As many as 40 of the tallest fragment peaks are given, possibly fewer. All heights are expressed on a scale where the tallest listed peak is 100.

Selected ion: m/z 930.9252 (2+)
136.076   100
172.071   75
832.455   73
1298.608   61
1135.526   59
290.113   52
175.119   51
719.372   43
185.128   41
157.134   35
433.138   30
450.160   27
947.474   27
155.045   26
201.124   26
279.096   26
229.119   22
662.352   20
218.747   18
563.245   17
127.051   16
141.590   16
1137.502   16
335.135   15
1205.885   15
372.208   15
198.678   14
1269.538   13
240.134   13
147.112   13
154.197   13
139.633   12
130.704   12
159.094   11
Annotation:
- Imm-Y, 136.08
- b2-NH3, 155.05
- int AI-CO, 157.13
- b2, 172.07
- y1, 175.12
- int AI, 185.13
- int DI-CO, 201.12
- int DI, 229.12
- int YD, 279.10
- b3, 335.14
- b4-NH3, 433.14
- b4, 450.16
- b5, 563.25
- y6, 662.35
- y7, 719.37
- y8, 832.46
- y9, 947.47
- y11, 1135.53
- y12, 1298.61
Proposed sequence: GNYDIYGMDIGSSAIER
Match probability: 99%
PTMs: none | Calculated mass: 1859.8360 Da | Precursor error: -0.1 ppm | Intensity explained: 76% | Cleavages seen: 10 of 16 | Protein match: Bifunctional polymyxin resistance protein ArnA (arnA, B4ETL7) | Location: 339-355 | Protein's organism: Proteus mirabilis | Neutral mass: 1859.836 Da | Termini: one end was not made by the enzyme

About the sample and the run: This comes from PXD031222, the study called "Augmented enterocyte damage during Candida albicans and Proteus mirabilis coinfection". Species listed for the study: Candida albicans and Proteus mirabilis HI4320. The protein sample was treated with trypsin for digestion. Mass spectrometer: Q Exactive HF.